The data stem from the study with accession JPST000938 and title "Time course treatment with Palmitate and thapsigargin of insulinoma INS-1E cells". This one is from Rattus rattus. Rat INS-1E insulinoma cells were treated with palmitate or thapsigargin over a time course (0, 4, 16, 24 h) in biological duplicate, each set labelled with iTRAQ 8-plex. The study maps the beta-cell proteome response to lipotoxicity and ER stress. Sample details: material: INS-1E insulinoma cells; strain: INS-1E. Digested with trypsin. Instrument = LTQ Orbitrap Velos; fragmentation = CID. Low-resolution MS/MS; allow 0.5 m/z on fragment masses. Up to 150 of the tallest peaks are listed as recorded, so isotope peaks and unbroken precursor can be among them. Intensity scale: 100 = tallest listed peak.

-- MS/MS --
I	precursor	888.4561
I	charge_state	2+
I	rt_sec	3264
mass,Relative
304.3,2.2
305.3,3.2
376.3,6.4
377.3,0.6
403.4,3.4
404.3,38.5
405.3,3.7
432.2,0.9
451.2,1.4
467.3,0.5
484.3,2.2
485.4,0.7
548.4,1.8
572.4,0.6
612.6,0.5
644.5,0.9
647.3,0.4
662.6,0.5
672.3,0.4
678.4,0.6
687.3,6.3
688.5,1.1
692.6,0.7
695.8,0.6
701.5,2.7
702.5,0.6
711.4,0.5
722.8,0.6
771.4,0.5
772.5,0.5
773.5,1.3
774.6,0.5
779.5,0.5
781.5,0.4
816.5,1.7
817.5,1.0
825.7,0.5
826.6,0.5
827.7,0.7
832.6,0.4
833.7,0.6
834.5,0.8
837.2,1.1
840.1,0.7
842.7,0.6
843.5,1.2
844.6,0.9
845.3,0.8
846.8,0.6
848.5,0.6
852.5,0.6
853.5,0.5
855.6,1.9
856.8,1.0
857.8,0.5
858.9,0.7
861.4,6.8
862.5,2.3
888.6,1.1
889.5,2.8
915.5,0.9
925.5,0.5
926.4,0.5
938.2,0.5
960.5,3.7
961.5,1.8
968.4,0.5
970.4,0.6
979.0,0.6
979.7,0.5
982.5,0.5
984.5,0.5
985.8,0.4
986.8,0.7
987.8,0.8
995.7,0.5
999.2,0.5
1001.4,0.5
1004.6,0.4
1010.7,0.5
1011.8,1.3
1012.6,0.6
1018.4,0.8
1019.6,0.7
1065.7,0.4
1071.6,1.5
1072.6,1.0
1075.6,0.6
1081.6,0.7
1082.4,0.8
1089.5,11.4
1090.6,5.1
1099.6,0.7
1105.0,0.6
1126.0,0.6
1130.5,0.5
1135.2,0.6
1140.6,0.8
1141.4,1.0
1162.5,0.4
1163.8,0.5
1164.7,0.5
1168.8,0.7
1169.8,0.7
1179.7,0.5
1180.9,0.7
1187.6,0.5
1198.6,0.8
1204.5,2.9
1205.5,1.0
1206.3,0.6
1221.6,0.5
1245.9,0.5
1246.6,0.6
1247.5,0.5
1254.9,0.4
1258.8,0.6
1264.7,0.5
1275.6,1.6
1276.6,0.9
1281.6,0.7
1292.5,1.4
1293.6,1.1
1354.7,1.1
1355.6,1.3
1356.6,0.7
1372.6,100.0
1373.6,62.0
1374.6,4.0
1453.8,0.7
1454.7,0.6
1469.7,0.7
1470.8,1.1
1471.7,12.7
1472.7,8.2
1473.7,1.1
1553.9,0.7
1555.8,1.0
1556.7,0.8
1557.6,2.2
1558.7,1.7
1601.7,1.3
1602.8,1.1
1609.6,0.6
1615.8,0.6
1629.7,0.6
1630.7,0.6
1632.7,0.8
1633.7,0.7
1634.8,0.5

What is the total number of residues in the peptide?
A total of 13 residues.

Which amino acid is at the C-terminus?
R = arginine.

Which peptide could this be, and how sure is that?
1) [+304.2054]-VPADEVC[+57.0215]GC[+57.0215]PLVR | very high

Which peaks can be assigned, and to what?
m/z 1372.6: y_12
m/z 1373.6: y_12 isotope
m/z 404.3: b_1
m/z 1089.5: y_9
m/z 861.4: y_7
m/z 376.3: a_1
m/z 1090.6: y_9 isotope
m/z 405.3: b_1 isotope
m/z 960.5: y_8
m/z 1204.5: y_10
m/z 701.5: y_6
m/z 862.5: y_7 isotope
m/z 484.3: y_4
m/z 961.5: y_8 isotope
m/z 1205.5: y_10 isotope
m/z 485.4: y_4 isotope
m/z 702.5: y_6 isotope